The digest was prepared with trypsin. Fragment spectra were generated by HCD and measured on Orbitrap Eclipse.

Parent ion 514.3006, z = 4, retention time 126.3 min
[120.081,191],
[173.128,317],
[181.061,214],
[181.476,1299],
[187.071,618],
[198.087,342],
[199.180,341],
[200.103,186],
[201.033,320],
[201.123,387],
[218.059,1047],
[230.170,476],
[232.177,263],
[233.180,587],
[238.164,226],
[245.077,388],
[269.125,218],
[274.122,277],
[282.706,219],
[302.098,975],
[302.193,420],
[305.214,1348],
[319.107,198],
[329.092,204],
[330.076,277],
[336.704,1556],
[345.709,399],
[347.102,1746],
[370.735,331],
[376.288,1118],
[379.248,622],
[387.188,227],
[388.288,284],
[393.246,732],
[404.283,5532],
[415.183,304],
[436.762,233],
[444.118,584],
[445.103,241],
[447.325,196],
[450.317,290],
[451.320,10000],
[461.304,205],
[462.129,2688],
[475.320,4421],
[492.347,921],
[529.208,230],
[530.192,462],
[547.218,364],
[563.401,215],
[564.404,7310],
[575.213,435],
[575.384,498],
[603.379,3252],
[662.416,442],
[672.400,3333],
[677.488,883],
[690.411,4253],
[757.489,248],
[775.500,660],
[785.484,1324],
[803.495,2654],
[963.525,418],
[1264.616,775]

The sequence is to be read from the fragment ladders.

The precursor is at m/z 514.3006, its charge is 4+, and its neutral mass is 2053.173 Da.

y series read C-terminus first; origin at water plus a proton (19.018):
y1 451.320: +432.302 = K(+304.21)
y2 564.404: +113.084 = L/I
y3 677.488: +113.084 = L/I
Last y -> MH+ (whole peptide): 1376.69 = unidentified residues

With a proton (1.007) as the starting point, the b ladder from the N-terminus reads:
b1 404.283: +403.276 = V with the terminal +304.21
b2 475.320: +71.037 = A
b3 603.379: +128.059 = Q
b4 690.411: +87.032 = S
b5 803.495: +113.084 = L/I
b6 963.525: +160.030 = C(+57.02)
b ion 1264.616: +301.091 = possibly D + W (order not shown)

Between the cleavages of b 1264.616 and y 677.488, by the precursor mass: 113.08 = L/I

Partial sequence: [TMTpro]-VAQSLC[Carbamidomethyl]<gap 301.091>LLLK[TMTpro]. Read L as L or I.

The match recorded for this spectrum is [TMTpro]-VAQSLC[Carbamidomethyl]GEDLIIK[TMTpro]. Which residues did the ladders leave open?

- GED: calculated 301.091, observed 301.091
The whole peptide comes to 2053.174 Da, against 2053.173 measured.

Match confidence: near certain
Ions assigned: y1 451.320; y2 564.404; y2++ 282.706; y3 677.488; b1 404.283; b2 475.320; b3 603.379; b4 690.411; b5 803.495; b6 963.525; b9 1264.616; b4-H2O 672.400; b5-H2O 785.484; a1 376.288; a2 447.325; a3 575.384; a4 662.416; a5 775.500; int(SL-CO) 173.128; int(GE) 187.071; int(AQ) 200.103; int(SL) 201.123; int(C[Carbamidomethyl]G) 218.059; int(ED) 245.077; int(LC[Carbamidomethyl]) 274.122; int(GED) 302.098; int(C[Carbamidomethyl]GE-H2O) 329.092; int(C[Carbamidomethyl]GE) 347.102; int(GEDL) 415.183; int(C[Carbamidomethyl]GED) 462.129; tag ion 305.214